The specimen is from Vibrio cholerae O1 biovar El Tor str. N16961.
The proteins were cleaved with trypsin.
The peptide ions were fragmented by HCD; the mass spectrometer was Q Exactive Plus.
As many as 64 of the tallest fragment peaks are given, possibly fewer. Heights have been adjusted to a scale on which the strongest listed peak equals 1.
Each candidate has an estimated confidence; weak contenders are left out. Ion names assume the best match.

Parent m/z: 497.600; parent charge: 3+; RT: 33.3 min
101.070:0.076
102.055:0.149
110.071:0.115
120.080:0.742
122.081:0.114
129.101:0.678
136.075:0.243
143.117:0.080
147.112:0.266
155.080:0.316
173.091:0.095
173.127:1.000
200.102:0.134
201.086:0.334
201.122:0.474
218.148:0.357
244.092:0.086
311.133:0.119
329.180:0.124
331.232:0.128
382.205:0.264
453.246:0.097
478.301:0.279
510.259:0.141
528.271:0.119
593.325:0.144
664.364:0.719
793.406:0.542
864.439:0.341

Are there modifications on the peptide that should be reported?
No modifications to list.

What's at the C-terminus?
K, lysine.

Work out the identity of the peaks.
147.112 y1 | 218.148 y2 | 331.232 y3 | 478.301 y4 | 593.325 y5 | 664.364 y6 | 793.406 y7 | 864.439 y8 | 201.122 b2 | 329.180 b3 | 528.271 b6 | 129.101 y1-H2O | 382.205 b4-H2O | 453.246 b5-H2O | 510.259 b6-H2O | 173.127 a2 | 173.091 int AE-CO | 200.102 int QA | 201.086 int AE | 101.070 imm(Q) | 102.055 imm(E) | 120.080 imm(F)

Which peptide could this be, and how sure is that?
SIQAAGVAEADFLAK [confident]

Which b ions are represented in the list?
b2, b3 and b6.

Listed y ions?
y1, y2, y3, y4, y5, y6, y7 and y8.